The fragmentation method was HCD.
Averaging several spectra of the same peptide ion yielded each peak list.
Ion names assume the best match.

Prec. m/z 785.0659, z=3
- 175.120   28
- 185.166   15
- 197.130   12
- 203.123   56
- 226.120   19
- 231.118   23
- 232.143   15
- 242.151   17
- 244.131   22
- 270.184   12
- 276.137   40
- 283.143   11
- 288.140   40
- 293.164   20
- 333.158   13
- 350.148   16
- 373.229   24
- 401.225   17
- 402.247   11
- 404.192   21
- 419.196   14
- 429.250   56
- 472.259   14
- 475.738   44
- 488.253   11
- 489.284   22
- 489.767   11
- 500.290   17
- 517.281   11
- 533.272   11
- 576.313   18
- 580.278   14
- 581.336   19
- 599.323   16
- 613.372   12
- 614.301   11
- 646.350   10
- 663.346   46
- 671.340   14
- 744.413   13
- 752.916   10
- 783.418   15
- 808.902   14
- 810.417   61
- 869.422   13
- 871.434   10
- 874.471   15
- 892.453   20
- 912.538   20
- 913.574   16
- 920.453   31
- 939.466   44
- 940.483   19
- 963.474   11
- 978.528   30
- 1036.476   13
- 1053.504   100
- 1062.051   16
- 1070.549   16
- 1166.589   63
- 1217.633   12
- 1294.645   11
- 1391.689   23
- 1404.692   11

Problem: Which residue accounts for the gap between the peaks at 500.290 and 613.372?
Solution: Measured gap 113.082 versus residue mass 113.084: a match to leucine or isoleucine (L/I).

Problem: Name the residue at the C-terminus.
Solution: K, lysine.

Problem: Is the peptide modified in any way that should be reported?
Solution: No, nothing to report.

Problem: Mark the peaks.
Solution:
203.123  a2
226.120  internal APG
231.118  b2
270.184  internal VGL
283.143  internal PGQ
288.140  b3
350.148  internal PDH
373.229  a4
401.225  b4
429.250  y4
489.767  y9(2+)
500.290  y5
613.372  y6
744.413  y7
920.453  y16(2+)
978.528  y9
1062.051  y19(2+)
1391.689  y12

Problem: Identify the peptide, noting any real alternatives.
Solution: MVGLLPDHVSYYPHMLAPGQK
Estimated confidence: 0.99
Other contenders: nothing close

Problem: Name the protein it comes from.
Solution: Putrescine export system ATP-binding protein SapF (sapF, P0AAH8), residues 136 to 156.

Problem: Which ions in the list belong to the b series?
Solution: b2, b3 and b4.

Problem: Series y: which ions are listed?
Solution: y4, y5, y6, y7, y9, y12, y16 and y19.

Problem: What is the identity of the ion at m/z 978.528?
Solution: For m/z 978.528, the assignment is y9: the last 9 residues (PHMLAPGQK), charge 1+.